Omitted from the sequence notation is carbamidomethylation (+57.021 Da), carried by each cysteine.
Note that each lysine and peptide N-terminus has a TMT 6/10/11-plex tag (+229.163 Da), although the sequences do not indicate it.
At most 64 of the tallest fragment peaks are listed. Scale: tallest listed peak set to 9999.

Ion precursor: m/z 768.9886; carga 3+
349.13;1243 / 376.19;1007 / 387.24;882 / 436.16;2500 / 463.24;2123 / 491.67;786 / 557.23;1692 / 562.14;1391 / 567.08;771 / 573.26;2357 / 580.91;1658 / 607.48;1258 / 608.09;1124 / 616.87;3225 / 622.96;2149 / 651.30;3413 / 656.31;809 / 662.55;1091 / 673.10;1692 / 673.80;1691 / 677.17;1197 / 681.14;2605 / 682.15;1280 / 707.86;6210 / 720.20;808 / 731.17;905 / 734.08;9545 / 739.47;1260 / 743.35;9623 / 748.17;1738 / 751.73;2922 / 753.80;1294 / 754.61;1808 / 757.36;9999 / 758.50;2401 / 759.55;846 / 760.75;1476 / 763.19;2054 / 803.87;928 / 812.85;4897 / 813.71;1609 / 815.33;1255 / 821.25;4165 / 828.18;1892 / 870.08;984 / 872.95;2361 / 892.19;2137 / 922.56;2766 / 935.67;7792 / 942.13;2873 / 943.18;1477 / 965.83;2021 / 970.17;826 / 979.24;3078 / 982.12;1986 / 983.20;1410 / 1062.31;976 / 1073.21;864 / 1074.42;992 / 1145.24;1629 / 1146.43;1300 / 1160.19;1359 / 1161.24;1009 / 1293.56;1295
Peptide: GGYMDDGGYSMNFNMSSSR (prob. 90%)
PTMs: only the fixed ones
Calculated mass: 2303.9448 Da
Mass error: -0.4 ppm
Bond coverage: 9 of 18
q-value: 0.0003
Observed mass: 2303.944 Da
Labelled peaks:
349.13;1243 <y3+> / 376.19;1007 <?> / 387.24;882 <?> / 436.16;2500 <y4+> / 463.24;2123 <?> / 491.67;786 <b8++> / 557.23;1692 <?> / 562.14;1391 <?> / 567.08;771 <y5+> / 573.26;2357 <b9++> / 580.91;1658 <y10++> / 607.48;1258 <?> / 608.09;1124 <?> / 616.87;3225 <b10++> / 622.96;2149 <?> / 651.30;3413 <?> / 656.31;809 <?> / 662.55;1091 <y11++> / 673.10;1692 <?> / 673.80;1691 <?> / 677.17;1197 <?> / 681.14;2605 <y6+> / 682.15;1280 <?> / 707.86;6210 <?> / 720.20;808 <?> / 731.17;905 <?> / 734.08;9545 <?> / 739.47;1260 <b12++> / 743.35;9623 <?> / 748.17;1738 <?> / 751.73;2922 <?> / 753.80;1294 <?> / 754.61;1808 <?> / 757.36;9999 <?> / 758.50;2401 <?> / 759.55;846 <?> / 760.75;1476 <?> / 763.19;2054 <parent-H2O+++> / 803.87;928 <b13-H2O++> / 812.85;4897 <b13++> / 813.71;1609 <?> / 815.33;1255 <?> / 821.25;4165 <?> / 828.18;1892 <y7+> / 870.08;984 <b14++> / 872.95;2361 <?> / 892.19;2137 <?> / 922.56;2766 <?> / 935.67;7792 <b15++> / 942.13;2873 <y8+> / 943.18;1477 <y8+ iso1> / 965.83;2021 <?> / 970.17;826 <?> / 979.24;3078 <b16++> / 982.12;1986 <b8+> / 983.20;1410 <b8+ iso1> / 1062.31;976 <?> / 1073.21;864 <y9+> / 1074.42;992 <?> / 1145.24;1629 <b9+> / 1146.43;1300 <b9+ iso1> / 1160.19;1359 <y10+> / 1161.24;1009 <y10+ iso1> / 1293.56;1295 <?>

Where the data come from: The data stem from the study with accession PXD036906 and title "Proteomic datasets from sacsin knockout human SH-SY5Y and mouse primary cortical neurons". Taxonomy: Mus musculus. Lysates acetone precipitated, reduced, alkylated, trypsin digested, TMT labelled and mixed, high pH reversed-phase fractionated into 24 concatenated fractions; nanoLC C18 on Orbitrap Fusion Lumos in SPS-MS3 mode. Enzyme: trypsin. Fragmentation = CID. Fragment tolerance: 0.5 m/z.